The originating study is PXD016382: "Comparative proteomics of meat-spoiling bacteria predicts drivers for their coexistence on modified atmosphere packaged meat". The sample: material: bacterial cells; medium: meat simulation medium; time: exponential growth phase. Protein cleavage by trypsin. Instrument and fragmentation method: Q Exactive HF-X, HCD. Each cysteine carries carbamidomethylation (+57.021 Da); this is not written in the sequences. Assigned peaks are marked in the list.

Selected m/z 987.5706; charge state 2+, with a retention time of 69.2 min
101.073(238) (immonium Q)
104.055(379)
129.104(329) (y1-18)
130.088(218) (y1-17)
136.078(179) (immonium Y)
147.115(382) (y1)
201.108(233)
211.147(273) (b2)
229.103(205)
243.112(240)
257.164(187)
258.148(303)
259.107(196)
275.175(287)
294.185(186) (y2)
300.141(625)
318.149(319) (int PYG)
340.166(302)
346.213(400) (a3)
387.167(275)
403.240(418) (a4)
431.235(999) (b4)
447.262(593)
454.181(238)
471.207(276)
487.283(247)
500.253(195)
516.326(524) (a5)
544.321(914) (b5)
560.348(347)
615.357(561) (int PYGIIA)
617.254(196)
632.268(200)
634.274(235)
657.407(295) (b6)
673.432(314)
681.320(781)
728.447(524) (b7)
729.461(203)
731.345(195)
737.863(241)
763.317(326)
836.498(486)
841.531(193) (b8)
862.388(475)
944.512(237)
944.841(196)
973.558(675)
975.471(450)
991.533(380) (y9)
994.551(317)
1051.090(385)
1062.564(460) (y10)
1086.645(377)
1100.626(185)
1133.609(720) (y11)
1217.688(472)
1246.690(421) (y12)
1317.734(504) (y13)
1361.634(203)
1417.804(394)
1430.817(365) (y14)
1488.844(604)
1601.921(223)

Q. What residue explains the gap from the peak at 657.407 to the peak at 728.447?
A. They sit 71.040 apart, and that matches alanine (A) (residue mass 71.037).

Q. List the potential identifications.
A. IPYGIIAIAAGEGVQNLFK
Match confidence: 99%

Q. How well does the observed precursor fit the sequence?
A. The calculated m/z is 987.5566, so the error is +14.2 ppm.